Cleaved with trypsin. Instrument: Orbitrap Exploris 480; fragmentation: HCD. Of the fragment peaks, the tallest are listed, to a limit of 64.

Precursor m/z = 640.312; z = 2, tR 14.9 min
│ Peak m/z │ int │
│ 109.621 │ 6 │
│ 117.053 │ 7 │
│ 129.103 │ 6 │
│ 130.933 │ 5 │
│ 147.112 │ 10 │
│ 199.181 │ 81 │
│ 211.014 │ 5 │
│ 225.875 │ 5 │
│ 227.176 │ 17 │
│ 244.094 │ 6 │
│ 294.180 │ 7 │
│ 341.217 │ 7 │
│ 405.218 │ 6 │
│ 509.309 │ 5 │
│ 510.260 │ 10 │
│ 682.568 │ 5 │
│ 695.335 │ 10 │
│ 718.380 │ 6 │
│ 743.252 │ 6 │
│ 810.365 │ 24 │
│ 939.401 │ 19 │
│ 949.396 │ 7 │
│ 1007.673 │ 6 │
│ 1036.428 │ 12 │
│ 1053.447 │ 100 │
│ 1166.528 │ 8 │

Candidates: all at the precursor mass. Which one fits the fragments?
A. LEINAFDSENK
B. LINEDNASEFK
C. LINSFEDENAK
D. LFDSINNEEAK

B; LINEDNASEFK.

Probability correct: 99%
Matched peaks: y1-H2O 129.10, y1 147.11, a2 199.18, b2 227.18, int(NE) 244.09, y2 294.18, b3 341.22, y3-H2O 405.22, y4 510.26, y6 695.34, y7 810.37, y8 939.40, y9-NH3 1036.43, y9 1053.45, y10 1166.53